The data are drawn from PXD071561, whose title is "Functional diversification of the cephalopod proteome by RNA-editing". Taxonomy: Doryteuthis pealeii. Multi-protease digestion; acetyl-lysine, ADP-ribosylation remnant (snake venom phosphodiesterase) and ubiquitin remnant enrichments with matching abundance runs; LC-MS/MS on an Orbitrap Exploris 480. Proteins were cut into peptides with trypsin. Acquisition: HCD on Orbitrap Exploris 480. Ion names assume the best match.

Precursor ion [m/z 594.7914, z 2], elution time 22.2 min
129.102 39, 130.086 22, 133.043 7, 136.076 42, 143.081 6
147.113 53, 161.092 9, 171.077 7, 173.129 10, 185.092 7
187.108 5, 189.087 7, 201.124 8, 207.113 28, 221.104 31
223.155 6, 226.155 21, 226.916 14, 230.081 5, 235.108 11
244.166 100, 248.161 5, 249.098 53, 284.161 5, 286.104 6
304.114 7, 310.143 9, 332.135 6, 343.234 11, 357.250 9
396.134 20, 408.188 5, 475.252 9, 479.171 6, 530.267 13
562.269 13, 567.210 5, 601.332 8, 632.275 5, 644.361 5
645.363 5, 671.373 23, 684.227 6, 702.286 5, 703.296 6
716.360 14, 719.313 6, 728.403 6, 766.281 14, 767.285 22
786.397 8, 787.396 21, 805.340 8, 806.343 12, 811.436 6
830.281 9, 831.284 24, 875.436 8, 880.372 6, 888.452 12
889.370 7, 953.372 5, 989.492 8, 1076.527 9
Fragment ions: 147.113: y1 | 129.102: y1-H2O | 671.373: y7 | 130.086: y1-NH3 | 475.252: y5 | 161.092: a2 | 786.397: y8 | 189.087: b2 | 304.114: b3 | 171.077: b2-H2O | 286.104: b3-H2O
First choice: TSDVDPVSGPSK
Probability: 95%
Runners-up: TSDVDPVSGSPK (prob. 5%)
The peaks leave doubt about the order of one residue pair.
Mods: none; Precursor error: +1.1 ppm; Matched intensity: 21%; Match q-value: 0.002; Source protein: Na+/K+ ATPase beta subunit (A4LAB0); Location: 3-14; Precursor neutral mass: 1187.568 Da; Specificity: one end was not made by the enzyme; Order not fixed by the main ion series: T1-S2, P6-V7, S8-S11